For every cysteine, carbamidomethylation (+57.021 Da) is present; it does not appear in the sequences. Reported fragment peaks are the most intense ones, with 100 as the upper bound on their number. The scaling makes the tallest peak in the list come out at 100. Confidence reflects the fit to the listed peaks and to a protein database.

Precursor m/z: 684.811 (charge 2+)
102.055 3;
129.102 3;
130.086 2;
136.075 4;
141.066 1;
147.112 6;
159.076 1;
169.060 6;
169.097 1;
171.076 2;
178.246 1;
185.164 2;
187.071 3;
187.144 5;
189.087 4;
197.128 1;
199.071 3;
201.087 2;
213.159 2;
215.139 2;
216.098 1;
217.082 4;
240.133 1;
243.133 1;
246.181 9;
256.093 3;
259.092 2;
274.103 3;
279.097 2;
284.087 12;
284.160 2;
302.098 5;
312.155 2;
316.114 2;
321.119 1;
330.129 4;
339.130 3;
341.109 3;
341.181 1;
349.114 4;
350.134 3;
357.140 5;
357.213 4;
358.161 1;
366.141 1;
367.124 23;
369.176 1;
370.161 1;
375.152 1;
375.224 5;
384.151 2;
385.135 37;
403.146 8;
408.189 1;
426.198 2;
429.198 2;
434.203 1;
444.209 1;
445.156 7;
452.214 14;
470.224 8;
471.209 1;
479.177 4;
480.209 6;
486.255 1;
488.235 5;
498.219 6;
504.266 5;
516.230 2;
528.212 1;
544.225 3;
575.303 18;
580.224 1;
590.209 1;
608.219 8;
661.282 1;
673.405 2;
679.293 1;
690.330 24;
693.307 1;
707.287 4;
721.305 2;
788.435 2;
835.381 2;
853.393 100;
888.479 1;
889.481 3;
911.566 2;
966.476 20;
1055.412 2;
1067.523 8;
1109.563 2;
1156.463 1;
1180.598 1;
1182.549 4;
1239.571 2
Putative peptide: EGN(+0.98)TIYDAEEVK (confidence 99%)
Molecular formula: C58H89N13O25 | Calculated monoisotopic mass: 1367.6093 Da | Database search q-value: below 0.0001 | Neutral mass: 1367.607 Da | Stretches of unproven order: none
What each peak is:
  102.055 a1
  129.102 y1-H2O
  130.086 y1-NH3
  136.075 Y immonium
  147.112 y1
  159.076 a2
  169.060 b2-H2O
  187.071 b2
  187.144 int TI-CO
  189.087 int N(+0.98)T-CO
  197.128 int TI-H2O
  199.071 int N(+0.98)T-H2O
  201.087 int AE
  215.139 int TI
  217.082 int N(+0.98)T
  246.181 y2
  259.092 int EE
  274.103 a3
  279.097 int YD
  284.087 b3-H2O
  302.098 b3
  316.114 int DAE
  330.129 int AEE
  350.134 int YDA
  357.213 y3-H2O
  358.161 int EEV
  375.152 a4
  375.224 y3
  385.135 b4-H2O
  403.146 b4
  429.198 int AEEV
  445.156 int DAEE
  479.177 int YDAE
  486.255 y4-H2O
  488.235 a5
  498.219 b5-H2O
  504.266 y4
  516.230 b5
  575.303 y5
  661.282 b6-H2O
  679.293 b6
  690.330 y6
  835.381 y7-H2O
  853.393 y7
  966.476 y8
  1067.523 y9
  1182.549 y10
  1239.571 y11

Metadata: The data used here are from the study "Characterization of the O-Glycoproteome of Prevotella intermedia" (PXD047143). Origin (species): Prevotella intermedia ATCC 25611 = DSM 20706. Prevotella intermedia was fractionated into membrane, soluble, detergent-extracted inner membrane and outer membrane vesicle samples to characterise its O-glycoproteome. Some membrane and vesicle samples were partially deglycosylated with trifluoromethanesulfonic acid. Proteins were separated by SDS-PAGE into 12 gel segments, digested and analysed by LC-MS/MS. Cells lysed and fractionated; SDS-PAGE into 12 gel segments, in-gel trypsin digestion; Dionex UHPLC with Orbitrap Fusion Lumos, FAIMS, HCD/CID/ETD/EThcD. The sample: strain: ATCC 25611. Proteolytic enzyme: trypsin. Instrument used: Orbitrap Fusion Lumos.